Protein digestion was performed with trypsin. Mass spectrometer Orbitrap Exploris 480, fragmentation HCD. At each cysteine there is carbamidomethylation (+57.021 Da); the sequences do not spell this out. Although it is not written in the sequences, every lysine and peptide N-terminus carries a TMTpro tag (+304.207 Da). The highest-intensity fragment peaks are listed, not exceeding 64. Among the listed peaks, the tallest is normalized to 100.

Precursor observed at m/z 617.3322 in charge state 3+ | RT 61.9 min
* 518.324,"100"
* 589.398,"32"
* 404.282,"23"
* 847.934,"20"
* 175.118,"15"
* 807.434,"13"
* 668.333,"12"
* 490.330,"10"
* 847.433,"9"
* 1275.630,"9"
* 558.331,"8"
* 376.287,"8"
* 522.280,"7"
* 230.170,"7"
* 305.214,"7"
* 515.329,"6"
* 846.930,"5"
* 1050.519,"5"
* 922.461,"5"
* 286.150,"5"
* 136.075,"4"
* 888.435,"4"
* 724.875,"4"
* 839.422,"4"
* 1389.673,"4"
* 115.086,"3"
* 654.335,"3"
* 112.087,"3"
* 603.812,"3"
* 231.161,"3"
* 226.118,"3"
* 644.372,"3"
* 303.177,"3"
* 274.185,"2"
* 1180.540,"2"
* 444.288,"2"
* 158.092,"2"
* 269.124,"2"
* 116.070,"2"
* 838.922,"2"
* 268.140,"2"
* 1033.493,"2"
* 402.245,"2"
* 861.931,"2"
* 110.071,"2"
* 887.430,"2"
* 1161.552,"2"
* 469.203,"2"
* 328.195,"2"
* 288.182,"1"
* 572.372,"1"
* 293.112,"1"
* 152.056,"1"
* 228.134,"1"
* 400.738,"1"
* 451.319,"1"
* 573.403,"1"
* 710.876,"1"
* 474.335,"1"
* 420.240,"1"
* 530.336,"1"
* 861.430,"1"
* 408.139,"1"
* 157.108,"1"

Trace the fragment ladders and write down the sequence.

The neutral mass of the precursor (m/z 617.3322, 3+) is 1848.975 Da.

y series, C-terminal residue first, counted from water plus a proton (19.018):
y1 175.118: +156.100 = R
y2 303.177: +128.059 = Q
y3 402.245: +99.068 = V
y4 515.329: +113.084 = L/I
y5 644.372: +129.043 = E
y6 807.434: +163.062 = Y
y7 922.461: +115.027 = D
y8 1050.519: +128.058 = Q
y10 1275.630: +225.111 = a gap that could be P + Q
y11 1389.673: +114.043 = N
Subtracting the last y ion from MH+: 460.31 = R with the terminal +304.21

These steps get as far as RN[225.111 Da]QDYELVQR, leaving the gaps open. Any L could be I.

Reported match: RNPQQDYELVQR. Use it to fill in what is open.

PQ weighs 225.111, for the gap of 225.111.
Whole peptide: calculated 1848.977 Da, measured 1848.975.

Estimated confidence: very high
Peaks accounted for: 175.118 is y1; 303.177 is y2; 402.245 is y3; 515.329 is y4; 644.372 is y5; 807.434 is y6; 922.461 is y7; 1050.519 is y8; 1275.630 is y10; 1389.673 is y11; 231.161 is b1^2+; 288.182 is b2^2+; 400.738 is b4^2+; 522.280 is b6^2+; 603.812 is b7^2+; 668.333 is b8^2+; 724.875 is b9^2+; 157.108 is y1-H2O; 158.092 is y1-NH3; 286.150 is y2-NH3; 1033.493 is y8-NH3; 1161.552 is y9-NH3; 558.331 is b2-NH3; 328.195 is b3-NH3^2+; 408.139 is internal-DYE; 469.203 is internal-PQQD; 112.087 is immonium R-NH3; 136.075 is immonium Y; 305.214 is intact tag